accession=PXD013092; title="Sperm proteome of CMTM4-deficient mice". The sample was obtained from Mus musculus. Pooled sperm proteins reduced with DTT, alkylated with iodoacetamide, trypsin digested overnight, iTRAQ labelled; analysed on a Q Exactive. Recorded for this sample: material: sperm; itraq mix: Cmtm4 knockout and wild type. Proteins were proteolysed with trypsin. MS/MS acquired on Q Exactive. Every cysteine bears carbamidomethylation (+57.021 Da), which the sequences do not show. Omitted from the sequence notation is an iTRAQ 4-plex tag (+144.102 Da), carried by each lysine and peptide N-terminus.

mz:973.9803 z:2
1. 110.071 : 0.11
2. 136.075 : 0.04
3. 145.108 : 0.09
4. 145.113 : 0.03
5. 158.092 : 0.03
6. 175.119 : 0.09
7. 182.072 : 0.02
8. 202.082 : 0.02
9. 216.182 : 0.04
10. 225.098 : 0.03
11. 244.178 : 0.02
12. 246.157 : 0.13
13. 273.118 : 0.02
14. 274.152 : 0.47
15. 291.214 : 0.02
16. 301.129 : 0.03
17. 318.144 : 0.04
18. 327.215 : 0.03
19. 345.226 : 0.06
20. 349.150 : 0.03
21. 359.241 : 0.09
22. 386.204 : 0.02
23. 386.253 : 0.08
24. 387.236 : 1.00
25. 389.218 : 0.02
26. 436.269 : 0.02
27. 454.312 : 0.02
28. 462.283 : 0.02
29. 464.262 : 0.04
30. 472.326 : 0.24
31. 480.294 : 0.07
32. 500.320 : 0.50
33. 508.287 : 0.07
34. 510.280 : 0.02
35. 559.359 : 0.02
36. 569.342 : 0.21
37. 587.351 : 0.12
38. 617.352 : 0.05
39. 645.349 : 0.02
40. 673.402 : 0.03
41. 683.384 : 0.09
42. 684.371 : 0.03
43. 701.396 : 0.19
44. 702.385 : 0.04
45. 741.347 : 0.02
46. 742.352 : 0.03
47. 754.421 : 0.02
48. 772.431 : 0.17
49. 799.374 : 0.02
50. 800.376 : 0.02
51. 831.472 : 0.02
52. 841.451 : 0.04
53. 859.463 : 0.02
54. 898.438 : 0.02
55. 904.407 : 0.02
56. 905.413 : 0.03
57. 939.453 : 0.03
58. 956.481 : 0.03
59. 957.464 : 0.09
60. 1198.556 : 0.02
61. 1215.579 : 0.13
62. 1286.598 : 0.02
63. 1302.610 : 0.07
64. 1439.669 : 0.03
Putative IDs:
  VTYHSPGYVYGQFER | 0.99
Monoisotopic mass: 1945.9444 Da
Precursor error: +0.8 ppm
Share of listed intensity explained: 19%
Bonds covered: 8 of 14
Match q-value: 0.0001
Measured neutral mass: 1945.946 Da
Explained peaks:
imm. H 110.071
imm. Y 136.075
whole tag 145.108
y1-NH3 158.092
y1 175.119
a1 216.182
b1 244.178
b2-H2O 327.215
b2 345.226
a3 480.294
b3 508.287
a4 617.352
b4 645.349
y6 799.374
y7 898.438
y10-NH3 1198.556
y10 1215.579
y11 1302.610
y12 1439.669